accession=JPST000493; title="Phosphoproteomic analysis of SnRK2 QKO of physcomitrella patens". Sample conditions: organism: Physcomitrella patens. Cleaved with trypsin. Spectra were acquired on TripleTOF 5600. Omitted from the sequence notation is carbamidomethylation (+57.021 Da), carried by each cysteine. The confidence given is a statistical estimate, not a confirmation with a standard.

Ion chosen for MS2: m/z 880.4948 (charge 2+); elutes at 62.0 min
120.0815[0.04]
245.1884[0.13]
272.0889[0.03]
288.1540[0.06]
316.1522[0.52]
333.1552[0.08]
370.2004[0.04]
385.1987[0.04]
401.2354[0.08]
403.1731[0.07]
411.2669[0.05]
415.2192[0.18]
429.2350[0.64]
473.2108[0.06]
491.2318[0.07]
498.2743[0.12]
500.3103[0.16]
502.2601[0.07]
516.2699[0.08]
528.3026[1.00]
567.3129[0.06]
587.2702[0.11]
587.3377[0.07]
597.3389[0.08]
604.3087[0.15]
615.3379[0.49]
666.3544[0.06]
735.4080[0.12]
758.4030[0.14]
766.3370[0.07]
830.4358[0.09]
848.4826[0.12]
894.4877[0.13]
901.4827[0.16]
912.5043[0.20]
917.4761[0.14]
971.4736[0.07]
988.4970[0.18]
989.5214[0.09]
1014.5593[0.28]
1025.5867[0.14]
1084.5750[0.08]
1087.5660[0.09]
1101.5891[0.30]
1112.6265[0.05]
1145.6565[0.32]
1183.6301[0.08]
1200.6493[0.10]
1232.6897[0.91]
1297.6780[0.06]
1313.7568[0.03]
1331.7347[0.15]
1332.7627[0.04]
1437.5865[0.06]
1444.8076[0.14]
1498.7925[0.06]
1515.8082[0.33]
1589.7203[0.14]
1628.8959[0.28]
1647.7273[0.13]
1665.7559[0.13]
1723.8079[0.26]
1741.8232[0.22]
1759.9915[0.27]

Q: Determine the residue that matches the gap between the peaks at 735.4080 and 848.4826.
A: A difference of 113.0746 is observed; it matches leucine or isoleucine (L/I), residue mass 113.0841.

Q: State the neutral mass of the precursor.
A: 1758.975 Da [(m/z − 1.00728) × 2].

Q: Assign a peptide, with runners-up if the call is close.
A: SDIIVSPSILSANFAIL
Posterior probability: 0.99
Runners-up: none

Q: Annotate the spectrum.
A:
b5: 528.3026
y12: 1232.6897
b4: 429.2350
b3: 316.1522
b6: 615.3379
b15: 1515.8082
y11: 1145.6565
b16: 1628.8959
parent: 1759.9915
b9: 912.5043
a5: 500.3103
y13: 1331.7347
b10: 1025.5867
y2: 245.1884
b9-H2O: 894.4877
y8: 848.4826
y7: 735.4080
internal-ANF: 333.1552
a6: 587.3377
b13: 1297.6780
a3: 288.1540
b15-NH3: 1498.7925
b11: 1112.6265
imm(F): 120.0815
y13-H2O: 1313.7568

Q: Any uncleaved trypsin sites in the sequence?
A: No.

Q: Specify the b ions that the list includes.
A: b3, b4, b5, b6, b9, b10, b11, b13, b15 and b16.

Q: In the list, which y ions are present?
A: y2, y7, y8, y11, y12 and y13.